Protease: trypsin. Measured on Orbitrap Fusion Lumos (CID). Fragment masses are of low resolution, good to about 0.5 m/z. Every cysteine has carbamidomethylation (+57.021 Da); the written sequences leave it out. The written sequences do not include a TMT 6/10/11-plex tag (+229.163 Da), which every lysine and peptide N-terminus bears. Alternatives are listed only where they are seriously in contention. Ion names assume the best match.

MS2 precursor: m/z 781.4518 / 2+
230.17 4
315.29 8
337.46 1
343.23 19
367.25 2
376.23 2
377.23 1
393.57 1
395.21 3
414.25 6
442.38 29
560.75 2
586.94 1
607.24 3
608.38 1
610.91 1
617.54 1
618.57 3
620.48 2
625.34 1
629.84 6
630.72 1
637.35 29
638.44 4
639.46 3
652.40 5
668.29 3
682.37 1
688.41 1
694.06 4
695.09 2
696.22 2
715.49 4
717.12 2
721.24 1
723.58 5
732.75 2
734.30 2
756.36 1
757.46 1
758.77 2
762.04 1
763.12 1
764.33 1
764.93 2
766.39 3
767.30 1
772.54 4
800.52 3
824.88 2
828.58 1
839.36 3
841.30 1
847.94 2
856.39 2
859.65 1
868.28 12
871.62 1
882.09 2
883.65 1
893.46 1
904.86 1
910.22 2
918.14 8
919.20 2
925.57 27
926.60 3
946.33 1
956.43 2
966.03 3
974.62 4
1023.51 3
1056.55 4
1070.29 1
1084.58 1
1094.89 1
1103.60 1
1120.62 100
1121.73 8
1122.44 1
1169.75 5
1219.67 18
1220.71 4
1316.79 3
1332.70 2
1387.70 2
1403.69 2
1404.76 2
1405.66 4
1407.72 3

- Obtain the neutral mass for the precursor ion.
  Computed: 1560.889 Da. Method: (m/z − 1.00728) × 2.

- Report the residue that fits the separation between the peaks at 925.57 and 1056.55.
  Subtraction gives 130.98, which matches the residue mass of methionine (M) (131.04).

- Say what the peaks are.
  637.35: y5
839.36: y7
1023.51: y9
1120.62: y10
560.75: y10^2
1219.67: y11
343.23: b1
442.38: b2
652.40: b4
723.58: b5
925.57: b7
1056.55: b8
1169.75: b9
1316.79: b10
1387.70: b11
376.23: y3-NH3
315.29: a1
414.25: a2
772.54: parent-H2O^2
638.44: y5 isotope
926.60: b7 isotope
1121.73: y10 isotope
1220.71: y11 isotope

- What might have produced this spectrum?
  LVPLASDMIFAR
Confidence: 0.99